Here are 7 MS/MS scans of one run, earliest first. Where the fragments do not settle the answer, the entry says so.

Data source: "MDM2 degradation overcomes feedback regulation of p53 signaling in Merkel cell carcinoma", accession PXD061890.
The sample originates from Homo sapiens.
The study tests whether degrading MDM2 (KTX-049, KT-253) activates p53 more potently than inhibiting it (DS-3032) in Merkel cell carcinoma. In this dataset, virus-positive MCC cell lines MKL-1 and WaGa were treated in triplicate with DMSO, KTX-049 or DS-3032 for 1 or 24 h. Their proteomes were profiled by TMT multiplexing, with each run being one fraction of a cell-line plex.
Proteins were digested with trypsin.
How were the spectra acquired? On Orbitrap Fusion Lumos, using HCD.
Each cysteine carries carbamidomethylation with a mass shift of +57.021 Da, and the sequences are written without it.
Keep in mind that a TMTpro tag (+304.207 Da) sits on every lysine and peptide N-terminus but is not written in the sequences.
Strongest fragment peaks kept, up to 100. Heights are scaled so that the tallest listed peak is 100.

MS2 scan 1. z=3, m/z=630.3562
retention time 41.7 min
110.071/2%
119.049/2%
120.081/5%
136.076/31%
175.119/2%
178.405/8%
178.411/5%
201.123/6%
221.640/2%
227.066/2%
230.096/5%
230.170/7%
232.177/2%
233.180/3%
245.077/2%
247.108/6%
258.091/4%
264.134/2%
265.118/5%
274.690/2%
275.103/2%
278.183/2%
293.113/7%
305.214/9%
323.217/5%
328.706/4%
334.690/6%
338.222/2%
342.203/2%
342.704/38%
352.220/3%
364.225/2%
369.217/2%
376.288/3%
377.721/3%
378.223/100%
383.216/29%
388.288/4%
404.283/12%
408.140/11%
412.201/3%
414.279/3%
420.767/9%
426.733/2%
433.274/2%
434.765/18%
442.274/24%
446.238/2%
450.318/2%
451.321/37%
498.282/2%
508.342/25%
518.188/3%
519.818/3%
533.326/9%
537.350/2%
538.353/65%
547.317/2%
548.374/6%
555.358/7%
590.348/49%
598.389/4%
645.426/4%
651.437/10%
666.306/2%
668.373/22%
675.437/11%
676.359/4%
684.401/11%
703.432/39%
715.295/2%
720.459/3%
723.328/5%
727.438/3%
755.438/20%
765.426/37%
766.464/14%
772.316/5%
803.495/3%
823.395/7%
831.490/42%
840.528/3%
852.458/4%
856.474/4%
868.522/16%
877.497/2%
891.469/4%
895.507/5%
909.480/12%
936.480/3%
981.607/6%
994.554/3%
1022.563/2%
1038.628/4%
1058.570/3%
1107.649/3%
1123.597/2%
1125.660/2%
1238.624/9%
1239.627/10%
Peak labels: 136.076: Imm-Y; 305.214: cleaved tag; 376.288: a1; 404.283: b1; 408.140: YED internal; 451.321: y1; 533.326: b2; 538.353: y2; 590.348: b3; 651.437: y3; 675.437: a4; 703.432: b4; 766.464: y4; 803.495: a5; 831.490: b5; 877.497: y5-H2O; 895.507: y5; 994.554: b6; 1058.570: y6; 1123.597: b7; 1238.624: b8; 1239.627: b8 13C
Peptide: VEGIQYEDISK
Match probability: 99%
Competing matches: none found
Formula: C72[13C]14H139N15[15N]4O27
Theoretical neutral mass: 1888.0439 Da
Source protein: DNA/RNA-binding protein KIN17 (KIN, O60870)
Observed mass: 1888.047 Da

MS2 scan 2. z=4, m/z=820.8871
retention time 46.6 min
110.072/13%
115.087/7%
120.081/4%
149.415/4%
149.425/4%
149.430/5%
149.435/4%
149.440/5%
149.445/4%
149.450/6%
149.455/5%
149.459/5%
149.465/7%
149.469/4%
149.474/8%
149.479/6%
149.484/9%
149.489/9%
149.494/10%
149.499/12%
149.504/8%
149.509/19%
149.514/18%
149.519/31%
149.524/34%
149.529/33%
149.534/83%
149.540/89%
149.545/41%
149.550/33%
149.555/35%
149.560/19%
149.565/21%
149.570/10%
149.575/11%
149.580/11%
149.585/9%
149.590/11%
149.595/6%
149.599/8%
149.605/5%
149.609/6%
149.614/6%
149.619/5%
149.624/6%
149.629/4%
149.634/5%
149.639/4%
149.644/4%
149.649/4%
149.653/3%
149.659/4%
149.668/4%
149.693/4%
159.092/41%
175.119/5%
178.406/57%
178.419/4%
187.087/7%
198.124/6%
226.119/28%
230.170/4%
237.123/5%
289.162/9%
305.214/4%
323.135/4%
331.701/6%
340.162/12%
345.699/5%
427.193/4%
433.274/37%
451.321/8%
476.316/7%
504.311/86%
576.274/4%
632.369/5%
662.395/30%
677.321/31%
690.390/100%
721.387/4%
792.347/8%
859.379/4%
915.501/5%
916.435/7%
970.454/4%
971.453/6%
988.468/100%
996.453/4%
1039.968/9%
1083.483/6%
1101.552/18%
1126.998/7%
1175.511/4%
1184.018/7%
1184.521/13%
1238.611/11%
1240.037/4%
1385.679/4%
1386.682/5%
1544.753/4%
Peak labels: 110.072: Imm-H; 120.081: Imm-F; 159.092: Imm-W; 175.119: y1; 289.162: y2; 305.214: cleaved tag; 340.162: PQN internal; 427.193: PQNS internal; 433.274: b1; 476.316: a2; 504.311: b2; 576.274: y5; 662.395: a3; 677.321: y6; 690.390: b3; 792.347: y7; 915.501: b5; 970.454: y9-H2O; 988.468: y9; 1101.552: y10; 1238.611: y11; 1385.679: y12; 1386.682: y12 13C
Peptide: QAWPQNSSSCGTEGTFHLPVDTGTENR
Match probability: 99%
Competing matches: none found
Formula: C132[13C]7H211N39[15N]2O49S
Theoretical neutral mass: 3279.5176 Da
Source protein: Protein FAM168A (FAM168A, Q92567)
Observed mass: 3279.519 Da

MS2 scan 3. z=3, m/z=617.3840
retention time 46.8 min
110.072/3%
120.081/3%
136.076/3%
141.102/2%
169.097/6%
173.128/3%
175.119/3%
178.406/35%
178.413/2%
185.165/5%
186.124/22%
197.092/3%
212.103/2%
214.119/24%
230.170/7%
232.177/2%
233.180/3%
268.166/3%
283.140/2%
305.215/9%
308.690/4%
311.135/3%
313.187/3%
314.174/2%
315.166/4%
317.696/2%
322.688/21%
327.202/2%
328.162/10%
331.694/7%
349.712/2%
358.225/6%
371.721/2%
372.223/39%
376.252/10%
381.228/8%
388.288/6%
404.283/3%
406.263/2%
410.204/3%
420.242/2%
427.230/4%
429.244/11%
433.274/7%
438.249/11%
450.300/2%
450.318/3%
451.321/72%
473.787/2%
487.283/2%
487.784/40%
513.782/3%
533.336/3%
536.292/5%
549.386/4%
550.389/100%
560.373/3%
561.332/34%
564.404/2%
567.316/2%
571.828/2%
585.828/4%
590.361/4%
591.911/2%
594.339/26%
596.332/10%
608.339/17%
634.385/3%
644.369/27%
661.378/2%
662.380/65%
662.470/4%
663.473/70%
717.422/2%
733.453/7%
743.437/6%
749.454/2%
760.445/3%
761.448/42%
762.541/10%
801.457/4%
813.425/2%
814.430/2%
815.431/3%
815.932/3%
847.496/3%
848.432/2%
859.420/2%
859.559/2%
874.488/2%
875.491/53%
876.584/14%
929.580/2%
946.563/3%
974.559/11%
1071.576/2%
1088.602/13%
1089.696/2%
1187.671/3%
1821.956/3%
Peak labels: 186.124: VN-CO internal; 214.119: VN internal; 305.215: cleaved tag; 313.187: VNV internal; 315.166: TVN internal; 327.202: NVI internal; 328.162: NVN internal; 376.252: b1; 427.230: VNVN internal; 433.274: b2; 451.321: y1; 533.336: a3; 550.389: y2; 561.332: b3; 634.385: a4; 644.369: b4-H2O; 662.380: b4; 663.473: y3; 733.453: a5; 743.437: b5-H2O; 761.448: b5; 762.541: y4; 847.496: a6; 859.559: y5-NH3; 875.491: b6; 876.584: y5; 946.563: a7; 974.559: b7; 1071.576: b8-NH3; 1088.602: b8; 1089.696: y7; 1187.671: b9
Peptide: AGQTVNVNVIVK
Match probability: 99%
Competing matches: none found
Formula: C70[13C]14H146N18[15N]4O23
Theoretical neutral mass: 1849.1282 Da
Source protein: Claspin (CLSPN, Q9HAW4)
Observed mass: 1849.130 Da

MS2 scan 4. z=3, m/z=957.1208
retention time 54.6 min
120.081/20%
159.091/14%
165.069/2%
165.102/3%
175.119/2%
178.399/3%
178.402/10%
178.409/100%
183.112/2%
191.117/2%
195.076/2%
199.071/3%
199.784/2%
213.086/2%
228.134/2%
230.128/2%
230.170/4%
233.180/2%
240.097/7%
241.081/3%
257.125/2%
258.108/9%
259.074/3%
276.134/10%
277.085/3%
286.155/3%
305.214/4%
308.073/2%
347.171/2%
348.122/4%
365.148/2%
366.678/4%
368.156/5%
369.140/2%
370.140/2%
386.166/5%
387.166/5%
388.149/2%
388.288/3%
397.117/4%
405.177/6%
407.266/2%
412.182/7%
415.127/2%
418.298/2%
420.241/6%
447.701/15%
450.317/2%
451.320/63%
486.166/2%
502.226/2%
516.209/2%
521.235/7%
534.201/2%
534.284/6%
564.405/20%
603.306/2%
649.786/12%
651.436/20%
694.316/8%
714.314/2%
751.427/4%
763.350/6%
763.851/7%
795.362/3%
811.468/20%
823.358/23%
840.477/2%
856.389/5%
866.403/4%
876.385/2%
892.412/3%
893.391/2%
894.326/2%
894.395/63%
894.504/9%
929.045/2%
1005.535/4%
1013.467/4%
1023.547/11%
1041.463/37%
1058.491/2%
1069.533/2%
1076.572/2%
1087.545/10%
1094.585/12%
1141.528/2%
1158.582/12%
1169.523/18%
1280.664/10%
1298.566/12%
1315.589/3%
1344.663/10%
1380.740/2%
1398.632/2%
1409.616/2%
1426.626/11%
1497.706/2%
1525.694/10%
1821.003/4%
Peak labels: 120.081: Imm-F; 159.091: Imm-W; 228.134: QV internal; 240.097: QE-H2O internal; 258.108: QE internal; 259.074: EM[Oxidation]-H2O internal; 276.134: FQ internal; 277.085: EM[Oxidation] internal; 286.155: VW internal; 305.214: cleaved tag; 308.073: M[Oxidation]C internal; 347.171: AFQ internal; 348.122: AEM[Oxidation] internal; 368.156: QEQ-H2O internal; 386.166: QEQ internal; 387.166: WAE internal; 405.177: FQE internal; 420.241: b1; 451.320: y1; 534.201: WAEM[Oxidation] internal; 534.284: b2; 564.405: y2; 651.436: y3; 694.316: b3; 795.362: a4; 811.468: y4; 823.358: b4; 866.403: a5; 876.385: b5-H2O; 894.395: b5; 894.504: y5-CH4SO; 1013.467: a6; 1023.547: y6-CH4SO; 1041.463: b6; 1069.533: y6-H2O; 1087.545: y6; 1094.585: y7-CH4SO; 1141.528: a7; 1158.582: y7; 1169.523: b7; 1280.664: y8-CH4SO; 1298.566: b8; 1344.663: y8; 1398.632: a9; 1426.626: b9; 1497.706: a10; 1525.694: b10
Peptide: DNCEAFQEQVWAEM[Oxidation]CSIK
Match probability: 99%
Competing matches: none found
Formula: C110[13C]14H191N27[15N]4O40S3
Theoretical neutral mass: 2868.3378 Da
Source protein: Nesprin-2 (SYNE2, Q8WXH0)
Observed mass: 2868.341 Da

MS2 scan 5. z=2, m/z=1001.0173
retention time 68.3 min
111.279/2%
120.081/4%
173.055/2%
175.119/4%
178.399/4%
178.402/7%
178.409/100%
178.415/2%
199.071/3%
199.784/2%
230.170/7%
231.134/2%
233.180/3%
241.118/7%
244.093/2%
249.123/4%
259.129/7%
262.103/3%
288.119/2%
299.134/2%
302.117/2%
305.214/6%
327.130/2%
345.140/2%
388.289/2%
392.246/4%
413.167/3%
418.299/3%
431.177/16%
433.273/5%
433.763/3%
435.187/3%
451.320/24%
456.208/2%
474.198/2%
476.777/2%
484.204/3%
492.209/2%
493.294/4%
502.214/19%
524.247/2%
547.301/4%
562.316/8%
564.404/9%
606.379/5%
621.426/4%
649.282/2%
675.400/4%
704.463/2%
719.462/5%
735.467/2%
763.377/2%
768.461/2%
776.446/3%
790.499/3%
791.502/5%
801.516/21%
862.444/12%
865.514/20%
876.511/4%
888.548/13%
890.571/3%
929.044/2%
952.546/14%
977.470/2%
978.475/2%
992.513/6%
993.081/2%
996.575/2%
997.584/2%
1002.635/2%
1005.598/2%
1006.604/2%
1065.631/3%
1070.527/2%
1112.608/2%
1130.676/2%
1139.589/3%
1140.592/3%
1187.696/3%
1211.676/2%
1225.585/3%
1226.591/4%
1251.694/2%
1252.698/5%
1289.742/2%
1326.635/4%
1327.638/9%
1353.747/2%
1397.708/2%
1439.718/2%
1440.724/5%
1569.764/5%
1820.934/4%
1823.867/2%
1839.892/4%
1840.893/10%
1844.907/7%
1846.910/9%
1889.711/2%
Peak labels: 120.081: Imm-F; 175.119: y1; 305.214: cleaved tag; 433.273: b1; 547.301: y4; 562.316: b2; 675.400: b3; 763.377: y6; 776.446: b4; 862.444: y7; 977.470: y8; 978.475: y8 13C; 1139.589: b7; 1140.592: b7 13C; 1225.585: y10; 1226.591: y10 13C; 1326.635: y11; 1439.718: y12
Peptide: QEITFTDVSEQLMR
Match probability: 90%
Competing matches: none found
Formula: C80[13C]7H142N20[15N]2O29S
Theoretical neutral mass: 2000.0209 Da
Source protein: Zinc finger protein 148 (ZNF148, Q9UQR1)
Observed mass: 2000.020 Da
Looks chimeric with: STILAVDNFNGIK/2 at m/z 1000.59, with 451.320: y1; 493.294: b2; 564.404: y2; 606.379: b3; 621.426: y3; 719.462: b4; 735.467: y4; 790.499: b5; 996.575: y6

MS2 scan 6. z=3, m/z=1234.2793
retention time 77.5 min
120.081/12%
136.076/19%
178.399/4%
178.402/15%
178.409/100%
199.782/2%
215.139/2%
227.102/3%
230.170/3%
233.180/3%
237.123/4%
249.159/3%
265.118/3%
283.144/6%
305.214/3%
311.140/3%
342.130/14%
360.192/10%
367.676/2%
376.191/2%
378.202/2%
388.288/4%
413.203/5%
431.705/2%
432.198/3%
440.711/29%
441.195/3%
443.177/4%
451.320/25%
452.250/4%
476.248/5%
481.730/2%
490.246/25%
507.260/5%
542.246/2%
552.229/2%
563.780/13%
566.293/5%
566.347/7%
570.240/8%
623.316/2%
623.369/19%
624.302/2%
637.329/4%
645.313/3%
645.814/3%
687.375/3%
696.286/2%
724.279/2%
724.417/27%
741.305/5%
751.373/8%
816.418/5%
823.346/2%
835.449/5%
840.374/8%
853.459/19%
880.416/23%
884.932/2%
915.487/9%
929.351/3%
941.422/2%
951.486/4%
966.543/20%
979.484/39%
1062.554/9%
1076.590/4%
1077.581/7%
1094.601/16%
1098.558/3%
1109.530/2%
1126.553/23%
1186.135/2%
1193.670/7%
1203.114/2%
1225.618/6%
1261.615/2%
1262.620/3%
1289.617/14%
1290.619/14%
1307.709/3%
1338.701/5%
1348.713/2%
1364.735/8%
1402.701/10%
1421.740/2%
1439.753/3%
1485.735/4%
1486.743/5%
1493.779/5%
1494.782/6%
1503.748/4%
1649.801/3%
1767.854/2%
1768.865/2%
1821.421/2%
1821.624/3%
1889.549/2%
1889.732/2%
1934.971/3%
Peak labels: 120.081: Imm-F; 136.076: Imm-Y; 215.139: LT internal; 227.102: PE internal; 237.123: TY-CO internal; 265.118: TY internal; 283.144: FY-CO internal; 305.214: cleaved tag; 311.140: FY internal; 342.130: PED internal; 360.192: YLT-H2O internal; 378.202: YLT internal; 441.195: PEDV internal; 443.177: TPED internal; 451.320: y1; 452.250: b1; 566.293: b2; 566.347: y2; 570.240: PEDVE internal; 623.316: b3; 623.369: y3; 687.375: b4-CH4SO; 724.417: y4; 751.373: b4; 816.418: b5-CH4SO; 835.449: y5-H2O; 853.459: y5; 880.416: b5; 915.487: b6-CH4SO; 951.486: a6; 966.543: y6; 979.484: b6; 1062.554: b7-CH4SO; 1076.590: y7-H2O; 1077.581: y7-NH3; 1094.601: y7; 1098.558: a7; 1109.530: b7-NH3; 1126.553: b7; 1193.670: y8; 1225.618: b8-CH4SO; 1261.615: a8; 1262.620: a8 13C; 1289.617: b8; 1290.619: b8 13C; 1307.709: y9; 1338.701: b9-CH4SO; 1364.735: y10; 1402.701: b9; 1439.753: b10-CH4SO; 1485.735: b10-H2O; 1486.743: b10-H2O 13C; 1493.779: y11; 1494.782: y11 13C; 1503.748: b10; 1767.854: b12; 1768.865: b12 13C
Peptide: M[Oxidation]NGQEVFYLTYTPEDVEGNVQLETGDK
Match probability: 99%
Competing matches: none found
Formula: C150[13C]14H252N34[15N]4O56S
Theoretical neutral mass: 3699.8111 Da
Observed mass: 3699.816 Da

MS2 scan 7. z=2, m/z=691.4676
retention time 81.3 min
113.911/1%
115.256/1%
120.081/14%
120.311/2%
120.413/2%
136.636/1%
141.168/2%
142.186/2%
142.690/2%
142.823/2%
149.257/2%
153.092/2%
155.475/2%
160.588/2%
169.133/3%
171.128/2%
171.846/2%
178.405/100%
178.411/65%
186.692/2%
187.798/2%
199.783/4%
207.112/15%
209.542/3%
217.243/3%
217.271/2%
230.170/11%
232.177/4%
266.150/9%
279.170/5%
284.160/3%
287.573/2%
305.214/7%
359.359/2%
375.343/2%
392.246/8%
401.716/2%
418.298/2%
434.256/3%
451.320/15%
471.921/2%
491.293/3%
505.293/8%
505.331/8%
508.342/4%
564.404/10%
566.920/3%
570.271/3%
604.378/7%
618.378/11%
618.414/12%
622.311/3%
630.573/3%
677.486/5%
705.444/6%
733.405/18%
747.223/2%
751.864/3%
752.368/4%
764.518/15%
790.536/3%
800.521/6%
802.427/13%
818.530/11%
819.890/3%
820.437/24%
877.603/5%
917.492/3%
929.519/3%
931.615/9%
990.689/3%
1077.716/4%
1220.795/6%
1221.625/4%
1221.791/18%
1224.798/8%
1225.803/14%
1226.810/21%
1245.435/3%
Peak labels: 305.214: cleaved tag; 392.246: b1; 451.320: y1; 505.331: b2; 564.404: y2; 618.414: b3; 677.486: y3; 705.444: b4; 764.518: y4; 790.536: a5; 800.521: b5-H2O; 818.530: b5; 877.603: y5; 931.615: b6; 990.689: y6
Peptide: SLLSLLK
Match probability: 60%
Competing matches: SLSLLLK, 10%
Observed mass: 1380.921 Da